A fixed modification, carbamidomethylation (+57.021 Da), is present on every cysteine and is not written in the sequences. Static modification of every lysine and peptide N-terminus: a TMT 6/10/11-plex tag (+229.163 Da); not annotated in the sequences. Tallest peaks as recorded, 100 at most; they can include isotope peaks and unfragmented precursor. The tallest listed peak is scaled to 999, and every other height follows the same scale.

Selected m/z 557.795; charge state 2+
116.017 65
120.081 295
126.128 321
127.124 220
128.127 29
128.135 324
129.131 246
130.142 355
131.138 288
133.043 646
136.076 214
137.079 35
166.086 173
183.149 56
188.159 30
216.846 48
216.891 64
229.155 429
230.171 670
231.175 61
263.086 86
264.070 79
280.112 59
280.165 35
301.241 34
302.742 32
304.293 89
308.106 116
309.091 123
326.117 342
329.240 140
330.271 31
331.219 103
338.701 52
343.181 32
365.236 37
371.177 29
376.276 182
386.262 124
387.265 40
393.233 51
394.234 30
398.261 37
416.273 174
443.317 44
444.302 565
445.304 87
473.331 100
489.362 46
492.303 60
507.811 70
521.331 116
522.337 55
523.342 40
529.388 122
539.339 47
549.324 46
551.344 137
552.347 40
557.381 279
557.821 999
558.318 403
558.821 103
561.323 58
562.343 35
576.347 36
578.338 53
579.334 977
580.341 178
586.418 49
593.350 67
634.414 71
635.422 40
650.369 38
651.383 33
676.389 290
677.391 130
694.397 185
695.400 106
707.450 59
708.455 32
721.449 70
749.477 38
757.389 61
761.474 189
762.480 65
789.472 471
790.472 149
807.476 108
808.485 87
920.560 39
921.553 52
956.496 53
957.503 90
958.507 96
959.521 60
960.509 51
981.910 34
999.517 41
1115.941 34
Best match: VSYPLCF, probability 99%
Cleavages seen: 6 of 6
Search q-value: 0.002
Stretches of unproven order: none
Matched peaks: 166.086: y1+; 326.117: y2+; 329.240: b1+; 416.273: b2+; 579.334: b3+; 676.389: b4+; 789.472: b5+; 308.106: y2-H2O+; 398.261: b2-H2O+; 561.323: b3-H2O+; 301.241: a1+; 551.344: a3+; 761.474: a5+; 371.177: internal-PLC; 120.081: imm. F; 133.043: imm. C(cam); 136.076: imm. Y; 230.171: intact tag; 126.128: reporter; 127.124: reporter; 128.127: reporter; 128.135: reporter; 129.131: reporter; 130.142: reporter; 131.138: reporter; 137.079: imm. Y isotope; 231.175: intact tag isotope; 552.347: a3+ isotope; 580.341: b3+ isotope; 677.391: b4+ isotope; 762.480: a5+ isotope; 790.472: b5+ isotope

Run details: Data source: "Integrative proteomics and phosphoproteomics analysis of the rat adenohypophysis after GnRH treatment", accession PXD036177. Taxonomy: Rattus norvegicus. Sample details: material: adenohypophysis; multiplexed conditions: negative control and GnRH (gonadorelin) treated. Digested with trypsin. Spectra were acquired by HCD fragmentation; the instrument was Q Exactive HF.